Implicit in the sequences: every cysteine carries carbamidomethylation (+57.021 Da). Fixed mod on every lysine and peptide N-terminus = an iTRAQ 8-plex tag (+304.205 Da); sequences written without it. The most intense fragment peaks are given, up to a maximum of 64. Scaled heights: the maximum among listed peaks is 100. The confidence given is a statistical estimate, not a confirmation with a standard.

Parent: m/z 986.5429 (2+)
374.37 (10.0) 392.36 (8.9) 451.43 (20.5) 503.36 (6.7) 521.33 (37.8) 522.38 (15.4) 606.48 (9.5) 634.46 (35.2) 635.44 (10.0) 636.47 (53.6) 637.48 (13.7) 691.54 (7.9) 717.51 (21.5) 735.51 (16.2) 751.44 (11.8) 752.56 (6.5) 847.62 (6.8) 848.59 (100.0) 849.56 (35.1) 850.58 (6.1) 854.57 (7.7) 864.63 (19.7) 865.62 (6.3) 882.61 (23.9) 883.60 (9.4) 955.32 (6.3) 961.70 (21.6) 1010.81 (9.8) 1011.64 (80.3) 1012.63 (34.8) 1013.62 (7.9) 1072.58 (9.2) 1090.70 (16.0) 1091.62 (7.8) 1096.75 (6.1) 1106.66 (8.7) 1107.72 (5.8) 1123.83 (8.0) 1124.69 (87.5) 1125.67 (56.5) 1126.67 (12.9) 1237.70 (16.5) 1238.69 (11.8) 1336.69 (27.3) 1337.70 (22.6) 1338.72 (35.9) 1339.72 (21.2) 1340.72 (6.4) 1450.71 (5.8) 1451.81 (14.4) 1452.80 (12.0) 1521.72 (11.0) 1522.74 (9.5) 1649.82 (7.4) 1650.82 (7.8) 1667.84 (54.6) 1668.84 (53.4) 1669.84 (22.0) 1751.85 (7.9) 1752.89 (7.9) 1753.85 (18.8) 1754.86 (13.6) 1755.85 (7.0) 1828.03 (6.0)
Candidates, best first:
1. SEITFELPDNAK 99%
Modifications: only the fixed ones
Molecular formula: C74[13C]14H142N20[15N]2O28
Monoisotopic mass: 1971.0774 Da
Mass error: -3.1 ppm
Neutral mass: 1971.071 Da
Assigned peaks:
374.37 (10.0) [?] 392.36 (8.9) [b1] 451.43 (20.5) [y1] 503.36 (6.7) [b2-H2O] 521.33 (37.8) [b2] 522.38 (15.4) [?] 606.48 (9.5) [a3] 634.46 (35.2) [b3] 635.44 (10.0) [b3 isotope] 636.47 (53.6) [y3] 637.48 (13.7) [y3 isotope] 691.54 (7.9) [?] 717.51 (21.5) [b4-H2O] 735.51 (16.2) [b4] 751.44 (11.8) [y4] 752.56 (6.5) [y4 isotope] 847.62 (6.8) [?] 848.59 (100.0) [y5] 849.56 (35.1) [y5 isotope] 850.58 (6.1) [?] 854.57 (7.7) [a5] 864.63 (19.7) [b5-H2O] 865.62 (6.3) [b5-H2O isotope] 882.61 (23.9) [b5] 883.60 (9.4) [b5 isotope] 955.32 (6.3) [?] 961.70 (21.6) [y6] 1010.81 (9.8) [?] 1011.64 (80.3) [b6] 1012.63 (34.8) [b6 isotope] 1013.62 (7.9) [?] 1072.58 (9.2) [y7-H2O] 1090.70 (16.0) [y7] 1091.62 (7.8) [y7 isotope] 1096.75 (6.1) [a7] 1106.66 (8.7) [b7-H2O] 1107.72 (5.8) [b7-H2O isotope] 1123.83 (8.0) [?] 1124.69 (87.5) [b7] 1125.67 (56.5) [b7 isotope] 1126.67 (12.9) [?] 1237.70 (16.5) [y8] 1238.69 (11.8) [y8 isotope] 1336.69 (27.3) [b9] 1337.70 (22.6) [b9 isotope] 1338.72 (35.9) [y9] 1339.72 (21.2) [y9 isotope] 1340.72 (6.4) [?] 1450.71 (5.8) [b10] 1451.81 (14.4) [y10] 1452.80 (12.0) [y10 isotope] 1521.72 (11.0) [b11] 1522.74 (9.5) [b11 isotope] 1649.82 (7.4) [?] 1650.82 (7.8) [?] 1667.84 (54.6) [?] 1668.84 (53.4) [?] 1669.84 (22.0) [?] 1751.85 (7.9) [?] 1752.89 (7.9) [?] 1753.85 (18.8) [?] 1754.86 (13.6) [?] 1755.85 (7.0) [?] 1828.03 (6.0) [?]

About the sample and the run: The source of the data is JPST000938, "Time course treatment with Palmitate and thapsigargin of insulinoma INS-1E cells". Sample source (organism): Rattus rattus. Conditions of this sample: material: INS-1E insulinoma cells; strain: INS-1E. The digest was prepared with trypsin. Spectra were acquired by CID fragmentation; the instrument was LTQ Orbitrap Velos. MS2 resolution: low (0.5 m/z tolerance).